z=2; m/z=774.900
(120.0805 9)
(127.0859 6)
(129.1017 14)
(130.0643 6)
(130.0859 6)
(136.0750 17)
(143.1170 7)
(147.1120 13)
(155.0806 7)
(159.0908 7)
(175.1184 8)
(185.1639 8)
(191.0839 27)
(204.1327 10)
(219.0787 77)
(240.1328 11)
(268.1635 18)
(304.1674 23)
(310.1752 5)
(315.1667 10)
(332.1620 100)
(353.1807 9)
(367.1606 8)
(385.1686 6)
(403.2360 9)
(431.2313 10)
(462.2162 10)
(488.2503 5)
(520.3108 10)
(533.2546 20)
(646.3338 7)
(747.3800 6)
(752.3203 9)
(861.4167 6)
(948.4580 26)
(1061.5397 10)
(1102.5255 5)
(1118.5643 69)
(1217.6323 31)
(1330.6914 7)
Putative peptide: M[Oxidation]ALVGLSNTLAQ[Deamidated]EGK
Match confidence: 0.98
Mods: oxidation on M1 and deamidation on Q12
Molecular formula: C65H113N17O24S
Backbone bonds with an ion: 12 of 14
Source protein: Peroxisomal multifunctional enzyme A (mfeA, Q9NKW1)
Position in protein: 167-181
Order not shown by the fragments: M1-A2, Q12-E13
Peak labels: 129.1017 (y_1-H2O), 130.0859 (y_1-NH3), 147.1120 (y_1), 155.0806 (b_2-CH4SO), 191.0839 (a_2), 204.1327 (y_2), 219.0787 (b_2), 268.1635 (b_3-CH4SO), 304.1674 (a_3), 315.1667 (y_3-H2O), 332.1620 (b_3), 403.2360 (a_4), 431.2313 (b_4), 462.2162 (y_4), 488.2503 (b_5), 533.2546 (y_5), 646.3338 (y_6), 747.3800 (y_7), 861.4167 (y_8), 948.4580 (y_9), 1061.5397 (y_10), 1118.5643 (y_11), 1217.6323 (y_12)

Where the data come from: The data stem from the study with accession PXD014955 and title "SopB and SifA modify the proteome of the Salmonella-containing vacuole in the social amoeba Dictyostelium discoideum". Species listed for the study: Dictyostelium discoideum and Salmonella enterica subsp. enterica serovar Typhimurium str. 14028S. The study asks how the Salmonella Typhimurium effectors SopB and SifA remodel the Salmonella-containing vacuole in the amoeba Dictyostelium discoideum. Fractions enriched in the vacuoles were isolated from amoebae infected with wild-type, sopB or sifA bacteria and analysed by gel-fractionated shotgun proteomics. Sample details: fraction: gel slice 6. The protease here was trypsin. Mass spectrometer: Q Exactive. Fragmentation method: HCD.